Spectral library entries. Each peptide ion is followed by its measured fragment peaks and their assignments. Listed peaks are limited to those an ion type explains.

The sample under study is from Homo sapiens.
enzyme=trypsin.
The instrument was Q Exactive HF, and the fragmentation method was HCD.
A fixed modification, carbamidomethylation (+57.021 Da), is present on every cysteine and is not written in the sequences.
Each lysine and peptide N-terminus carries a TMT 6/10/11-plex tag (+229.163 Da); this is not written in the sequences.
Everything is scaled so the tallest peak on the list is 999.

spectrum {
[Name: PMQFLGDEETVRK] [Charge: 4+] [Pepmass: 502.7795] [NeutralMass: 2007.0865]
| m/z | Height | annotation |
| :--- | :--- | :--- |
| 120.081 | 999 | imm. F |
| 586.322 | 715 | b3 |
| 581.817 | 531 | y8^2+ |
| 458.263 | 502 | b2 |
| 230.170 | 459 | tag ion |
| 495.793 | 289 | y6^2+ |
| 376.276 | 231 | y1 |
| 558.327 | 214 | a3 |
| 733.390 | 209 | b4 |
| 430.268 | 181 | a2 |
| 638.359 | 156 | y9^2+ |
| 705.395 | 154 | a4 |
| 515.350 | 106 | y2-NH3 |
| 715.466 | 88 | y4-NH3 |
| 614.419 | 73 | y3-NH3 |
| 366.750 | 67 | y4^2+ |
| 711.892 | 58 | y10^2+ |
| 553.306 | 56 | y7^2+ |
| 173.056 | 42 | internal GD |
| 302.098 | 33 | internal GDE |
| 486.787 | 32 | y6-H2O^2+ |
| 245.077 | 30 | internal DE |
| 716.364 | 29 | b4-NH3 |
| 844.508 | 29 | y5-NH3 |
| 259.092 | 28 | internal EE |
| 173.128 | 28 | internal TV-CO |
| 327.223 | 26 | b1 |
| 201.123 | 25 | internal TV |
| 316.226 | 24 | y3^2+ |
}
Reliability: 99%

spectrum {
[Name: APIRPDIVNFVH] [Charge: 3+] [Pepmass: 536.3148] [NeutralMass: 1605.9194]
| m/z | Height | annotation |
| :--- | :--- | :--- |
| 156.077 | 999 | y1 |
| 110.072 | 950 | imm. H |
| 440.266 | 670 | b6^2+ |
| 120.081 | 529 | imm. F |
| 603.364 | 445 | b9^2+ |
| 230.170 | 185 | tag ion |
| 301.207 | 164 | b1 |
| 496.808 | 145 | b7^2+ |
| 650.419 | 124 | b4-NH3 |
| 862.499 | 114 | b6-NH3 |
| 546.343 | 96 | b8^2+ |
| 213.087 | 93 | internal PD |
| 1205.722 | 84 | b9 |
| 879.525 | 80 | b6 |
| 273.212 | 64 | a1 |
| 334.226 | 47 | b4^2+ |
| 255.145 | 42 | y2 |
| 676.899 | 41 | b10^2+ |
| 511.344 | 40 | b3 |
| 1177.728 | 40 | a9 |
| 975.583 | 33 | b7-NH3 |
| 579.326 | 31 | internal PIRPD |
| 594.849 | 31 | b9-NH3^2+ |
| 237.135 | 30 | y2-H2O |
| 326.171 | 26 | internal PDI |
| 992.610 | 23 | b7 |
| 1091.679 | 22 | b8 |
| 214.119 | 21 | internal VN |
| 398.260 | 21 | b2 |
| 667.446 | 17 | b4 |
| 367.245 | 16 | internal PIR |
}
Reliability: 99%

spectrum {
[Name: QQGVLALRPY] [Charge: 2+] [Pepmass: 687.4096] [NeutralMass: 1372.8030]
| m/z | Height | annotation |
| :--- | :--- | :--- |
| 230.170 | 999 | tag ion |
| 642.378 | 354 | b4 |
| 826.499 | 267 | b6 |
| 279.134 | 263 | y2 |
| 755.462 | 259 | b5 |
| 358.228 | 193 | b1 |
| 543.309 | 181 | b3 |
| 136.076 | 150 | imm. Y |
| 330.233 | 118 | a1 |
| 614.383 | 117 | a4 |
| 1016.590 | 106 | y9 |
| 112.087 | 99 | imm. R-NH3 |
| 298.211 | 99 | internal LAL |
| 548.347 | 95 | b8^2+ |
| 888.530 | 90 | y8 |
| 486.287 | 75 | b2 |
| 939.583 | 75 | b7 |
| 418.208 | 69 | y3-NH3 |
| 588.359 | 57 | b9-NH3^2+ |
| 285.156 | 56 | internal QGV |
| 539.339 | 50 | b8-H2O^2+ |
}
Reliability: 99%

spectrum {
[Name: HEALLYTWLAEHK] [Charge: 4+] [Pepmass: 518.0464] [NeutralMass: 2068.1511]
| m/z | Height | annotation |
| :--- | :--- | :--- |
| 567.309 | 999 | b3 |
| 159.092 | 679 | imm. W |
| 496.272 | 675 | b2 |
| 376.276 | 666 | y1 |
| 230.170 | 648 | tag ion |
| 367.229 | 634 | b1 |
| 513.335 | 597 | y2 |
| 136.076 | 584 | imm. Y |
| 680.393 | 513 | b4 |
| 284.158 | 478 | b3^2+ |
| 713.414 | 475 | y4 |
| 248.639 | 352 | b2^2+ |
| 257.171 | 269 | y2^2+ |
| 288.134 | 246 | internal TW |
| 642.377 | 239 | y3 |
| 260.139 | 212 | internal TW-CO |
| 110.072 | 185 | imm. H |
| 826.499 | 174 | y5 |
| 357.211 | 130 | y4^2+ |
| 272.176 | 128 | internal WL-CO |
| 339.234 | 127 | a1 |
| 539.314 | 113 | a3 |
| 652.398 | 113 | a4 |
| 793.477 | 111 | b5 |
| 249.160 | 109 | internal LY-CO |
| 312.687 | 101 | y3-H2O^2+ |
| 624.367 | 101 | y3-H2O |
| 468.277 | 91 | a2 |
| 413.753 | 89 | y5^2+ |
| 184.118 | 85 | b1^2+ |
| 300.171 | 69 | internal WL |
| 340.700 | 67 | b4^2+ |
| 401.218 | 66 | internal TWL |
| 185.129 | 60 | internal AL |
| 277.155 | 59 | internal LY |
| 237.123 | 56 | internal YT-CO |
| 249.098 | 51 | internal EH-H2O |
| 157.134 | 50 | internal AL-CO |
| 201.087 | 50 | internal EA |
| 265.118 | 48 | internal YT |
| 247.108 | 47 | internal YT-H2O |
| 267.109 | 43 | internal EH |
| 270.124 | 42 | internal TW-H2O |
| 1012.579 | 39 | y6 |
| 321.692 | 37 | y3^2+ |
| 506.793 | 36 | y6^2+ |
}
Reliability: 99%